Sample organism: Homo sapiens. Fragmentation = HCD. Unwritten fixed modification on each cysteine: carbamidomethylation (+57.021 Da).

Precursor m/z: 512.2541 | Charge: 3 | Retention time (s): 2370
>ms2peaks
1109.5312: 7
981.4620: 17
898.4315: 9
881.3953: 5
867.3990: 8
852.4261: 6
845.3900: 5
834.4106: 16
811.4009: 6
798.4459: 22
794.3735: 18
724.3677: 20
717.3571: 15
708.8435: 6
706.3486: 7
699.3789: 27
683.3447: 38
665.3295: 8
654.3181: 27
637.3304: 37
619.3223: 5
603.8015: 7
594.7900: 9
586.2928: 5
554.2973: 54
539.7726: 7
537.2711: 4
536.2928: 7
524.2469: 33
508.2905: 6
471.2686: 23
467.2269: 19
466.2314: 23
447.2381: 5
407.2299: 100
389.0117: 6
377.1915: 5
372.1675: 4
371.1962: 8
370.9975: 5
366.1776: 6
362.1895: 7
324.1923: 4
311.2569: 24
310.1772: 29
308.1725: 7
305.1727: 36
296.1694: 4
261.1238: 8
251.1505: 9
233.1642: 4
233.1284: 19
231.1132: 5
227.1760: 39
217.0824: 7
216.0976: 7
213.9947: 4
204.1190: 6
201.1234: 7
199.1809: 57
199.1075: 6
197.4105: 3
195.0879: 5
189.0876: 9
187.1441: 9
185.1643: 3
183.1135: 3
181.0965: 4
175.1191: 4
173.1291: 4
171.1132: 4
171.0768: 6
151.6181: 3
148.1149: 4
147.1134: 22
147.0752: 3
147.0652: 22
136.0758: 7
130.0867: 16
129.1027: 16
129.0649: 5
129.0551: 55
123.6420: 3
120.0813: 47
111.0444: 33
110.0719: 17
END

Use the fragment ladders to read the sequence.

The precursor ion at m/z 512.2541 carries charge 3+, so its neutral mass is 1533.740 Da.

y ladder, read from the C-terminal end, beginning with water plus a proton (19.018):
y1 147.1134: +128.0956 = K
y2 310.1772: +163.0638 = Y
y3 407.2299: +97.0527 = P
y4 554.2973: +147.0674 = F
y5 683.3447: +129.0474 = E
y6 811.4009: +128.0562 = Q
y7 898.4315: +87.0306 = S
The whole peptide (MH+) lies 636.32 above the last y ion, matching an unassigned stretch

The b series is read from the N-terminus and starts from a proton (1.007):
b2 217.0824: +216.0751 = tentatively D + T, or E + S, order unknown
b4 467.2269: +250.1445 = tentatively H + L/I, order unknown
b5 524.2469: +57.0200 = G
b6 637.3304: +113.0835 = L/I
b7 724.3677: +87.0373 = S
b8 852.4261: +128.0584 = Q
b9 981.4620: +129.0359 = E

That gives [gap 216.0751][gap 250.1445]GLSQEFPYK; these steps do not settle the rest. Mass does not tell L from I, so L stands for either.

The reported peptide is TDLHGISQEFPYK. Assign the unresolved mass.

216.0751 Da is TD, whose residues add up to 216.075.
250.1445 Da is LH, whose residues add up to 250.143.
Whole peptide: calculated 1533.746 Da, measured 1533.740.

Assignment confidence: near certain, 99%
Ions assigned:
407.2299,y_3
554.2973,y_4
120.0813,imm F
683.3447,y_5
637.3304,b_6
524.2469,b_5
310.1772,y_2
147.1134,y_1
724.3677,b_7
467.2269,b_4
233.1284,int(PY-CO)
794.3735,y_6-NH3
981.4620,b_9
110.0719,imm H
834.4106,b_8-H2O
130.0867,y_1-NH3
129.1027,y_1-H2O
717.3571,y_12++
189.0876,a_2
594.7900,y_10-NH3++
251.1505,int(LH)
898.4315,y_7
665.3295,y_5-H2O
261.1238,int(PY)
308.1725,int(LHG)
706.3486,b_7-H2O
201.1234,int(IS)
136.0758,imm Y
217.0824,b_2
216.0976,int(SQ)
708.8435,y_12-NH3++
852.4261,b_8
811.4009,y_6
366.1776,int(DLH)
204.1190,y_3++
195.0879,int(HG)
619.3223,b_6-H2O
537.2711,y_4-NH3
171.1132,int(GI)
148.1149,y_1 13C
173.1291,int(IS-CO)
183.1135,int(IS-H2O)